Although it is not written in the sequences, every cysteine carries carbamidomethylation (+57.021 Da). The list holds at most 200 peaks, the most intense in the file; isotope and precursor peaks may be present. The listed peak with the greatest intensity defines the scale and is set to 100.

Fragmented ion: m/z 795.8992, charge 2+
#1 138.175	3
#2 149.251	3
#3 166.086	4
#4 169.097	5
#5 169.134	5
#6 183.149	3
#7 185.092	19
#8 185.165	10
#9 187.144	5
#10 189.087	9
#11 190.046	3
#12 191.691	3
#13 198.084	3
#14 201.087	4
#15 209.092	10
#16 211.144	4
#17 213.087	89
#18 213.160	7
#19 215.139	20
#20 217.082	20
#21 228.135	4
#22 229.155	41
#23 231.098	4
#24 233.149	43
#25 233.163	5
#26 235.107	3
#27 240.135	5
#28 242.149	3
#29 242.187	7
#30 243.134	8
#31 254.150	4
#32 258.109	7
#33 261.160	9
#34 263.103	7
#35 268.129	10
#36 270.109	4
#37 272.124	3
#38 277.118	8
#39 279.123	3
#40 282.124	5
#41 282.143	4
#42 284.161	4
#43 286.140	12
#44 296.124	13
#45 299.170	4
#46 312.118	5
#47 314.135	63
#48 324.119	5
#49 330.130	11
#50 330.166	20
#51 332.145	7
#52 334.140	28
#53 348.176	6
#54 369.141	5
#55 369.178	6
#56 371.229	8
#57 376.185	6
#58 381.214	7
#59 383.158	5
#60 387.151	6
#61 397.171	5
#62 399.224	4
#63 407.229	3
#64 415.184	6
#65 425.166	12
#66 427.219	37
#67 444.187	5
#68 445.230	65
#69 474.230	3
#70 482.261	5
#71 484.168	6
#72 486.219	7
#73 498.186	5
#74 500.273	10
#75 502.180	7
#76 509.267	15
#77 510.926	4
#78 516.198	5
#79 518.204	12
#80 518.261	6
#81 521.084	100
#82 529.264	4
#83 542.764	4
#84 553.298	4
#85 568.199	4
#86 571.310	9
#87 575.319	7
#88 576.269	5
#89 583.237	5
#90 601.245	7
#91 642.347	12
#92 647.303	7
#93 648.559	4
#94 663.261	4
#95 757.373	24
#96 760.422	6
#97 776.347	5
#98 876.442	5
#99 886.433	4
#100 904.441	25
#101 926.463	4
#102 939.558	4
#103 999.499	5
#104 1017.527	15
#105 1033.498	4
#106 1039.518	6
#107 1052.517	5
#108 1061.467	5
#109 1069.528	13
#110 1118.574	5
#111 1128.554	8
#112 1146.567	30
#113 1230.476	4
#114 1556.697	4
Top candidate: LKEEAADFLEPDTL
Confidence: very strong
Alternatives: n/a
Elemental formula: C71H111N15O26
Intensity explained: 43%
Backbone bonds with an ion: 11 of 13
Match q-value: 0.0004
Organism: Caenorhabditis elegans
Precursor neutral mass: 1589.784 Da
Residues whose order the peaks leave open: L1-K2, T13-L14
Ions assigned: 445.23 is y4 | 314.14 is internal-PDT | 233.15 is y2 | 427.22 is y4-H2O | 1146.57 is b10 | 334.14 is internal-ADF | 904.44 is b8 | 757.37 is b7 | 330.17 is y3-H2O | 215.14 is y2-H2O | 509.27 is b9²⁺ | 1017.53 is b9 | 296.12 is internal-PDT-H2O | 642.35 is b6 | 330.13 is internal-EEA | 500.27 is b4 | 571.31 is b5 | 1128.55 is b10-H2O | 371.23 is b3 | 258.11 is internal-AAD | 242.19 is b2 | 348.18 is y3 | 376.19 is internal-DFL | 387.15 is internal-EAAD | 312.12 is internal-EEA-H2O | 1118.57 is a10 | 482.26 is b4-H2O | 876.44 is a8 | 553.30 is b5-H2O | 886.43 is b8-H2O | 272.12 is internal-EAA

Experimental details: Organism(s): Caenorhabditis elegans. Experimental condition: strain: syp-4::ha(ie29); gfp::cosa-1(meIs8); genotype: HA-tagged SYP-4, GFP-tagged COSA-1; material: meiotic nuclei from germline; time: young adult (48 hours after L1); medium: peptone-enriched nematode growth medium with E. coli OP50; treatment: bait: anti-HA antibody (SYP-4::HA); extract: anti-HA immunoprecipitation, in-gel digestion. Enzyme used for proteolysis: chymotrypsin.